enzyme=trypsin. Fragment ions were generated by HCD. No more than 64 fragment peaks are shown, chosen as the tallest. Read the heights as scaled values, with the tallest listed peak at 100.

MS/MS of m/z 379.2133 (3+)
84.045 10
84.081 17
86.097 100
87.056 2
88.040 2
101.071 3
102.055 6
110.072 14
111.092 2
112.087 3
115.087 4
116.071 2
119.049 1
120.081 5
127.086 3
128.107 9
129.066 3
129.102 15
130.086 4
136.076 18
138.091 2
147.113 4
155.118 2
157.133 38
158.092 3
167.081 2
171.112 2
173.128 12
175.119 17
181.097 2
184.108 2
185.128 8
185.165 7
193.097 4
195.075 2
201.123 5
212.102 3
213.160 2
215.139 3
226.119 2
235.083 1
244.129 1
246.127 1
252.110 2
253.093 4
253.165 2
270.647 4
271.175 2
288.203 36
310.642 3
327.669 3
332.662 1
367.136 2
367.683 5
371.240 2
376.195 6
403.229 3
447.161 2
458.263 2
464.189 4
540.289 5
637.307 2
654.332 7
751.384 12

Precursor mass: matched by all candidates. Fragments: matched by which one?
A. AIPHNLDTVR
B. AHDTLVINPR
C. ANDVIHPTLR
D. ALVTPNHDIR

Answer: D, ALVTPNHDIR. Matched b and y ions stand at 2 for A, 1 for B, 2 for C and 10 for D.

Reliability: secure
Peak labels:
- 86.10: L/I immonium
- 157.13: a2
- 288.20: y2
- 175.12: y1
- 110.07: H immonium
- 173.13: int. VT-CO
- 751.38: y6
- 185.13: b2
- 654.33: y5
- 185.17: int. LV-CO
- 376.20: y6^2
- 201.12: int. VT
- 540.29: y4
- 367.68: y6-NH3^2
- 464.19: int. PNHD
- 253.09: int. HD
- 270.65: y4^2
- 212.10: int. PN
- 403.23: y3
- 112.09: R-NH3 immonium
- 158.09: y1-NH3
- 327.67: y5^2
- 213.16: int. LV
- 367.14: int. NHD
- 87.06: N immonium
- 271.18: y2-NH3
- 184.11: int. PN-CO
- 637.31: y5-NH3
- 252.11: int. NH
- 88.04: D immonium